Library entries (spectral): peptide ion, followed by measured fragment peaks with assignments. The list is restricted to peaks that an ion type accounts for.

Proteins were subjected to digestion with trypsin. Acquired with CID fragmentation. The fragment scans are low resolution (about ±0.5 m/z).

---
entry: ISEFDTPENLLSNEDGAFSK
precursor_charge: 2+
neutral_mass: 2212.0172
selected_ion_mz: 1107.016
data:
  509.19: 0.045  # y5
  675.17: 0.124  # b6-H2O
  693.43: 0.086  # b6
  753.42: 0.065  # y7
  867.48: 0.154  # y8
  868.44: 0.051  # y8 isotope
  919.44: 0.053  # b8
  942.50: 0.142  # y17(2+)
  954.39: 0.526  # y9
  955.41: 0.156  # y9 isotope
  1007.24: 0.115  # y18(2+)
  1033.41: 0.064  # b9
  1067.47: 0.282  # y10
  1068.48: 0.121  # y10 isotope
  1098.23: 0.091  # parent-H2O(2+)
  1129.44: 0.063  # b10-NH3
  1146.49: 0.089  # b10
  1180.60: 0.093  # y11
  1181.60: 0.058  # y11 isotope
  1241.66: 0.044  # b11-H2O
  1242.65: 0.092  # b11-NH3
  1259.60: 0.181  # b11
  1294.55: 0.098  # y12
  1295.53: 0.053  # y12 isotope
  1502.59: 0.067  # y14-H2O
  1520.63: 1.000  # y14
  1521.67: 0.396  # y14 isotope
  1589.63: 0.058  # b14
  1621.69: 0.190  # y15
  1622.78: 0.080  # y15 isotope
  1704.77: 0.073  # b15
  1736.81: 0.134  # y16
  1737.84: 0.052  # y16 isotope
  1832.72: 0.064  # b17
Match confidence: 99%

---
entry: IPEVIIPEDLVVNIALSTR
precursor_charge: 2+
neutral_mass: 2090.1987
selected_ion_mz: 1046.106
data:
  411.32: 0.036  # a4
  439.16: 0.075  # b4
  524.27: 0.060  # a5
  552.30: 0.172  # b5
  553.37: 0.027  # b5 isotope
  665.39: 0.131  # b6
  666.22: 0.053  # b6 isotope
  774.40: 0.040  # y7
  972.48: 0.078  # y9
  1006.53: 0.075  # b9
  1409.78: 0.024  # y13-NH3
  1426.78: 1.000  # y13
  1427.76: 0.386  # y13 isotope
  1539.81: 0.097  # y14
  1540.85: 0.043  # y14 isotope
  1544.78: 0.025  # b14
  1652.94: 0.076  # y15
  1653.90: 0.034  # y15 isotope
Match confidence: 98%

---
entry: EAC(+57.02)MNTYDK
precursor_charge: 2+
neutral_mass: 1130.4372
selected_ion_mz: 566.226
data:
  262.14: 0.146  # y2
  343.00: 0.215  # b3-H2O
  361.10: 0.064  # b3
  425.24: 0.141  # y3
  466.11: 0.178  # y7(2+)
  526.08: 0.193  # y4
  527.28: 0.068  # y4 isotope
  557.34: 1.000  # parent-H2O(2+)
  640.38: 0.206  # y5
  689.29: 0.180  # b6-H2O
  771.29: 0.282  # y6
  772.21: 0.055  # y6 isotope
  931.44: 0.203  # y7
Match confidence: 99%

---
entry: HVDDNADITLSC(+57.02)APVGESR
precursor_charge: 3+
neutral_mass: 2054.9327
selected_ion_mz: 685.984
data:
  262.05: 0.285  # y2
  448.19: 0.202  # y4
  529.37: 0.193  # y10-H2O(2+) or y5-H2O
  588.92: 0.115  # y11(2+)
  591.27: 0.789  # b11(2+)
  644.38: 1.000  # y6
  662.44: 0.640  # b12-H2O(2+)
  671.37: 0.239  # b12(2+)
  706.96: 0.597  # b13(2+)
  715.36: 0.697  # y7
  804.91: 0.481  # b15(2+)
  875.45: 0.484  # y8
  876.39: 0.166  # y8 isotope
  880.39: 0.320  # b8
  881.39: 0.105  # b8 isotope
  898.09: 0.843  # b17(2+)
  941.55: 0.166  # b18(2+)
  945.49: 0.134  # y9-NH3
  962.43: 0.578  # y9
  963.42: 0.378  # y9 isotope
  981.37: 0.172  # b9
  1094.56: 0.114  # b10
Match confidence: 99%

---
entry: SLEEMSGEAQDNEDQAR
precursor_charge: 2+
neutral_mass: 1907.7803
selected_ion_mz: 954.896
data:
  459.18: 0.121  # b4
  572.21: 0.113  # b5-H2O
  618.26: 0.115  # y5
  732.31: 0.529  # y6
  733.34: 0.166  # y6 isotope
  790.40: 0.366  # y14(2+)
  847.32: 0.592  # y7
  854.87: 0.442  # y15(2+)
  863.46: 0.685  # b8
  916.41: 0.288  # b9-H2O
  934.37: 0.466  # b9
  946.14: 0.145  # parent-H2O(2+)
  958.39: 0.170  # y8-NH3
  975.39: 0.603  # y8
  976.30: 0.155  # y8 isotope
  1046.44: 1.000  # y9
  1047.44: 0.270  # y9 isotope
  1062.35: 0.294  # b10
  1063.46: 0.114  # b10 isotope
  1175.30: 0.388  # y10
  1177.40: 0.300  # b11
  1232.48: 0.708  # y11
  1233.55: 0.163  # y11 isotope
  1319.49: 0.544  # y12
  1320.51: 0.395  # y12 isotope
  1420.60: 0.270  # b13
  1450.45: 0.195  # y13
Match confidence: 99%